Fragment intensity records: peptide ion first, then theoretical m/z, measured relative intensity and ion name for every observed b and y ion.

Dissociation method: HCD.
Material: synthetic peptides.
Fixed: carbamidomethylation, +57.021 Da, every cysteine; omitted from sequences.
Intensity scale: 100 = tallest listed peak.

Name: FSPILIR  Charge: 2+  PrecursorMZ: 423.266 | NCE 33
175.1190 29 y1
235.1077 10 b2
288.2030 12 y2
306.2156 39 y5^2
349.7316 1 y6^2
401.2871 90 y3
445.2445 2 b4
514.3712 66 y4
558.3286 1 b5
611.4239 100 y5
698.4559 16 y6

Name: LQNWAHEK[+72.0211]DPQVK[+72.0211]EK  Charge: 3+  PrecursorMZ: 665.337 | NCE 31
147.1128 63 y1
242.1499 100 b2
276.1554 20 y2
352.2029 3 y5^2
356.1928 18 b3
375.6877 5 b6^2
400.7292 41 y6^2
440.2090 8 b7^2
458.2427 5 y7^2
476.2715 39 y3
540.2671 9 b8^2
575.3399 27 y4
597.7805 7 b9^2
691.3515 40 y10^2
726.8701 31 y11^2
750.3682 1 b6
800.4512 98 y6
819.9097 31 y12^2
859.9285 13 b13^2
876.9312 76 y13^2
879.4108 5 b7
915.4782 10 y7
924.4498 15 b14^2
940.9605 4 y14^2
1079.5269 7 b8
1115.5942 12 y8
1194.5538 15 b9
1244.6368 10 y9
1381.6958 25 y10
1452.7329 2 y11

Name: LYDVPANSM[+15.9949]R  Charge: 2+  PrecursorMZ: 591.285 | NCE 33
175.1190 6 y1
277.1547 29 b2
322.1544 1 y2
346.1632 13 y6^2
392.1816 95 b3
395.6974 1 y7^2
409.1864 1 y3
491.2500 1 b4
523.2293 3 y4
594.2664 6 y5
691.3192 100 y6
790.3876 11 y7
905.4146 27 y8
1068.4779 4 y9

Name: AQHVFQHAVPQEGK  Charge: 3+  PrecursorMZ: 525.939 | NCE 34
147.1128 61 y1
200.1030 14 b2
204.1343 26 y2
279.6477 3 y5^2
333.1768 14 y3
337.1619 16 b3
424.7117 25 b7^2
436.2303 6 b4
460.2303 16 b8^2
461.2354 8 y4
509.7645 9 b9^2
558.2882 100 y5
558.2909 100 b10^2
570.7935 4 y10^2
583.2987 18 b5
620.3276 10 y11^2
657.3566 20 y6
688.8571 10 y12^2
711.3573 14 b6
728.3937 16 y7
865.4526 7 y8
1018.5217 7 b9
1140.5796 7 y10

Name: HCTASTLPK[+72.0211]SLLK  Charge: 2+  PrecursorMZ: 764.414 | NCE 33
147.1128 44 y1
260.1969 29 y2
373.2809 7 y3
460.3130 30 y4
660.4291 9 y5
757.4818 100 y6
870.5659 18 y7
971.6136 13 y8
1058.6456 25 y9
1129.6827 26 y10
1230.7303 64 y11

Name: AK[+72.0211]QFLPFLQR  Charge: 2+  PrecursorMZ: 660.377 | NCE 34
175.1190 10 y1
272.1605 43 b2
303.1775 5 y2
330.6894 3 b5^2
330.6950 3 y5^2
400.2191 21 b3
416.2616 4 y3
547.2875 8 b4
563.3300 3 y4
624.8586 1 y9^2
660.3715 100 b5
660.3828 100 y5
757.4243 1 b6
773.4669 31 y6
904.4927 1 b7
920.5353 61 y7
1048.5939 78 y8

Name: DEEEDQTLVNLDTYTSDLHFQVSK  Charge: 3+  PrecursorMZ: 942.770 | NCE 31
147.1128 14 y1
231.1396 1 y4^2
234.1448 32 y2
245.0768 100 b2
333.2133 18 y3
374.1194 52 b3
429.7452 4 y7^2
461.2718 15 y4
503.1620 17 b4
530.7747 3 y9^2
581.2986 10 y10^2
608.3402 29 y5
618.1890 10 b5
662.8303 6 y11^2
713.3541 6 y12^2
745.3992 21 y6
746.2475 4 b6
770.8676 10 y13^2
827.4096 10 y14^2
847.2952 5 b7
858.4832 17 y7
884.4310 22 y15^2
933.9653 19 y16^2
960.3793 2 b8
973.5101 12 y8
990.5073 8 y17^2
1041.0311 6 y18^2
1059.4476 2 b9
1060.5422 28 y9
1105.0604 2 y19^2
1161.5898 36 y10
1162.5739 19 y20^2
1173.4906 1 b10
1227.0952 3 y21^2
1286.5747 1 b11
1324.6532 17 y11
1425.7009 15 y12
1540.7278 22 y13
1653.8119 8 y14
1767.8549 10 y15
1866.9232 3 y16

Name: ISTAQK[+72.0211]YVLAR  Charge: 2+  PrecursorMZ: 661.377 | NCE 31
175.1190 100 y1
201.1234 73 b2
246.1561 5 y2
302.1711 2 b3
359.2401 13 y3
373.2082 1 b4
458.3085 8 y4
475.2769 2 y7^2
501.2667 7 b5
510.7955 3 y8^2
561.3193 2 y9^2
574.3215 1 b10^2
621.3719 10 y5
701.3828 4 b6
821.4880 26 y6
949.5466 7 y7
1020.5837 13 y8
1076.5986 1 b9
1121.6313 11 y9
1208.6633 7 y10

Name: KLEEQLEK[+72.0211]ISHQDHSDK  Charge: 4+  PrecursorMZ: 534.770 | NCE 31
147.1128 65 y1
242.1863 4 b2
243.6190 5 y4^2
262.1397 12 y2
301.1324 7 y5^2
314.6687 2 b5^2
349.1718 13 y3
356.1686 3 y9^3
371.2107 21 b6^2
395.2238 7 b9^3
422.8740 11 y10^3
433.6912 10 y7^2
465.8882 7 y11^3
477.2072 18 y8^2
486.2307 15 y4
500.2715 7 b4
533.7493 40 y9^2
535.7900 100 b8^2
546.2690 1 y13^3
628.3301 40 b5
633.8073 39 y10^2
698.3286 73 y11^2
704.3776 1 b11^2
729.3162 7 y6
741.4141 10 b6
754.8706 23 y12^2
818.8999 8 y13^2
866.3751 6 y7
870.4567 13 b7
883.4212 9 y14^2
953.4072 33 y8
1066.4912 6 y9
1070.5729 1 b8

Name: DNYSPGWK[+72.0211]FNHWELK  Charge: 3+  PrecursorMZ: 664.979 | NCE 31
147.1128 52 y1
230.0771 100 b2
260.1969 45 y2
393.1405 17 b3
480.1725 6 b4
587.3062 1 y8^2
641.2804 1 b10^2
680.3458 7 y9^2
708.8566 12 y10^2
712.3777 12 y5
757.3830 77 y11^2
800.8990 31 y12^2
826.4206 5 y6
882.4307 7 y13^2
923.9128 1 b14^2
939.4521 7 y14^2
973.4890 12 y7
1173.6051 10 y8
1359.6844 1 y9
1513.7587 1 y11

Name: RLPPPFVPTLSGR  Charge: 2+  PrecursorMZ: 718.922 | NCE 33
175.1190 69 y1
270.1924 46 b2
535.8033 24 y10^2
584.3297 26 y11^2
630.3569 31 y6
708.4191 9 b6
807.4875 33 b7
973.5466 19 y9
1070.5994 30 y10
1167.6521 100 y11
1262.7256 9 b12
1280.7361 41 y12

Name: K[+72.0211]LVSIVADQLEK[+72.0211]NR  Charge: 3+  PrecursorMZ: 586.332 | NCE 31
175.1190 28 y1
289.1619 31 y2
309.6639 3 y4^2
314.2074 19 b2
356.7338 7 b6^2
392.2524 4 b7^2
413.2758 36 b3
430.2352 4 y6^2
449.7658 3 b8^2
489.2780 52 y3
500.3079 15 b4
613.3920 28 b5
618.3206 100 y4
712.4603 27 b6
722.3937 5 y12^2
731.4046 52 y5
783.4974 2 b7
859.4632 14 y6
898.5244 8 b8
974.4902 15 y7
1026.5830 3 b9
1045.5272 10 y8

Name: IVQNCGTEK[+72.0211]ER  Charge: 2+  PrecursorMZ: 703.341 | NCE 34
175.1190 40 y1
213.1598 35 b2
304.1616 19 y2
341.2183 18 b3
504.2776 36 y3
633.3203 35 y4
734.3679 20 y5
791.3893 100 y6
1231.5624 8 b10